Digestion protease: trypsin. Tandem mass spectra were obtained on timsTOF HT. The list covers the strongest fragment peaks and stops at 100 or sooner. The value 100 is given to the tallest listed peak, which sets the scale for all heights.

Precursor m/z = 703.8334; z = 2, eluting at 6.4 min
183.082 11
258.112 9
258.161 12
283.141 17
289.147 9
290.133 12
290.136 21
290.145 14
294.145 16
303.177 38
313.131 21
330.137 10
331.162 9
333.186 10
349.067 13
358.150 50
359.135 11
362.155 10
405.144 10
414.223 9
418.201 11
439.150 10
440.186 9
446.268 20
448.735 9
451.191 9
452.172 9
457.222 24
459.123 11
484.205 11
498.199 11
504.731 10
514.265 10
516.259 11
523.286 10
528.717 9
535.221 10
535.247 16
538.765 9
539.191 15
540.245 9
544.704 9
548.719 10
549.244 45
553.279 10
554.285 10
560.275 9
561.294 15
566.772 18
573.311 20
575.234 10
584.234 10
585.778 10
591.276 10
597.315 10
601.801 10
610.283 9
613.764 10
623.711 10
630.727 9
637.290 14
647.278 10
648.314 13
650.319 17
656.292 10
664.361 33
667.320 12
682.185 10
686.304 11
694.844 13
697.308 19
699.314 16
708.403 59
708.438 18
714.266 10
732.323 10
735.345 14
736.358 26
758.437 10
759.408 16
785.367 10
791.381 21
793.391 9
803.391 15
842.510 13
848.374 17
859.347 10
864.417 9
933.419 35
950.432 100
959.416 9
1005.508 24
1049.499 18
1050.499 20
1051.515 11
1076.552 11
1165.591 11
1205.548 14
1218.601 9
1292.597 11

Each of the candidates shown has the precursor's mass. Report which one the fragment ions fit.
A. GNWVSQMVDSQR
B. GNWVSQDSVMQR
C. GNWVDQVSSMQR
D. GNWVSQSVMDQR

GNWVSQSVMDQR, candidate D.

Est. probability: 99%
Fragment ions: {"y2": 303.177, "b3": 358.150, "y3": 418.201, "b4-NH3": 440.186, "b4": 457.222, "y4": 549.244, "y5": 648.314, "y6": 735.345, "y8-NH3": 933.419, "y8": 950.432, "y9": 1049.499, "y9 isotope": 1050.499}